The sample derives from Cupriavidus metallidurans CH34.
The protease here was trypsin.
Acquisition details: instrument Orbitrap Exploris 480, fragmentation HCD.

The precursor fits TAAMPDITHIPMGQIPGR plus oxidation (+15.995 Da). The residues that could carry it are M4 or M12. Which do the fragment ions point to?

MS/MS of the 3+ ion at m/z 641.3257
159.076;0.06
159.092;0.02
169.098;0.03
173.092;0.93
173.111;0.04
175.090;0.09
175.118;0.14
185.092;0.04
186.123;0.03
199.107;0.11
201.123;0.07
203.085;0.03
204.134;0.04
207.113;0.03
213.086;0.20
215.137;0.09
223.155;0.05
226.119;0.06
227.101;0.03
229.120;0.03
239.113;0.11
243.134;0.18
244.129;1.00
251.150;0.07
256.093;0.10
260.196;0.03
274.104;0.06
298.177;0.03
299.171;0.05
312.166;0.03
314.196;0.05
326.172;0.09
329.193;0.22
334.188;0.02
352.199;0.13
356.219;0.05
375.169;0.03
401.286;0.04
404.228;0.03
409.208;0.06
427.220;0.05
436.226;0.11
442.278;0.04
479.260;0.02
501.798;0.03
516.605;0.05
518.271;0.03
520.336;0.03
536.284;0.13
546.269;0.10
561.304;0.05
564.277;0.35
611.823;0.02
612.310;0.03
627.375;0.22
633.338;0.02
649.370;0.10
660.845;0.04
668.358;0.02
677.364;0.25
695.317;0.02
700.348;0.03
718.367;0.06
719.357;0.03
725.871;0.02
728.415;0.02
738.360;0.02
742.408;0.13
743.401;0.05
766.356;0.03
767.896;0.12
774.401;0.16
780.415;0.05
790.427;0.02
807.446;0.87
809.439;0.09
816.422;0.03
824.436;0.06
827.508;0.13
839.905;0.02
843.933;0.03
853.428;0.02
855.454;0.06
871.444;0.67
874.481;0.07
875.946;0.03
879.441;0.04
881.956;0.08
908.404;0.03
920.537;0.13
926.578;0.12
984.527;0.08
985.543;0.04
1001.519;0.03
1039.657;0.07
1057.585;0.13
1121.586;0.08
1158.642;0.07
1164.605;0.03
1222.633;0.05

Agreement with y8 2+ at 436.226, y8 at 871.444 and y9 at 984.527 is found for M12 but not for M4. The site is M12, and the peptide is written TAAMPDITHIPM[Oxidation]GQIPGR.

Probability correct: 0.99
Assigned peaks:
ion	m/z
y1	175.118
y3	329.193
y4	442.278
y8	871.444
y8 2+	436.226
y9	984.527
y10	1121.586
y11	1222.633
y11 2+	611.823
y12 2+	668.358
y13 2+	725.871
b2	173.092
b3	244.129
b4	375.169
y3-NH3	312.166
y8-CH4SO	807.446
y8-CH4SO 2+	404.228
y10-CH4SO	1057.585
y11-CH4SO	1158.642
b3-H2O	226.119
GQI internal	299.171
PDI internal	326.172
ITH-H2O internal	334.188
ITH internal	352.199
PDIT internal	427.220
PDITH internal	564.277
PDITHI internal	677.364